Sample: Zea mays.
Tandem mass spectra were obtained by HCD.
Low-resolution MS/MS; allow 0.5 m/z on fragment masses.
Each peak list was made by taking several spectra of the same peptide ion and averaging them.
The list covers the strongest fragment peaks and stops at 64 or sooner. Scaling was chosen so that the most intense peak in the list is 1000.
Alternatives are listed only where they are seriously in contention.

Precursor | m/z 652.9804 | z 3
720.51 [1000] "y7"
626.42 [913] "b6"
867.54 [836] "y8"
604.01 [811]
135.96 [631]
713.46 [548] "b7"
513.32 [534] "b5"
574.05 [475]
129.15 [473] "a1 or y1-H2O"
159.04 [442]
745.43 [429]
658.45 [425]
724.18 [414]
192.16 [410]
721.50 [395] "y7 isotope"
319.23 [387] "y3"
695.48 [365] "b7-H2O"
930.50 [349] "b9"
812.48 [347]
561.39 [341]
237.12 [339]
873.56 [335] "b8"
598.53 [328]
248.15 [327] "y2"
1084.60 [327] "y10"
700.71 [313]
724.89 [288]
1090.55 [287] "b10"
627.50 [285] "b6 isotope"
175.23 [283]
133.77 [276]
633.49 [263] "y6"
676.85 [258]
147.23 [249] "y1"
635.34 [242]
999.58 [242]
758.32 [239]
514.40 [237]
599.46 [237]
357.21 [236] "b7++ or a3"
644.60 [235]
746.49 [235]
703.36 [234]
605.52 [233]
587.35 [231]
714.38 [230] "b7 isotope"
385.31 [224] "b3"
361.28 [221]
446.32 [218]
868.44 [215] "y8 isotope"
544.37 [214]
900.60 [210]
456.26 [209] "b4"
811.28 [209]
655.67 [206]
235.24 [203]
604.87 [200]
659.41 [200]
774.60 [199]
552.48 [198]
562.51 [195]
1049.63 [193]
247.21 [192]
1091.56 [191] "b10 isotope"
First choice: RVEAGLSC(+57.02)GC(+57.02)FSSNIATK
Confidence in the match: 99%
Molecular formula: C80H133N25O28S2 | Calculated monoisotopic mass: 1955.9193 Da | Explained intensity: 43% | Bonds covered: 13 of 17 | Order not fixed by the main ion series: R1-E3, S13-I15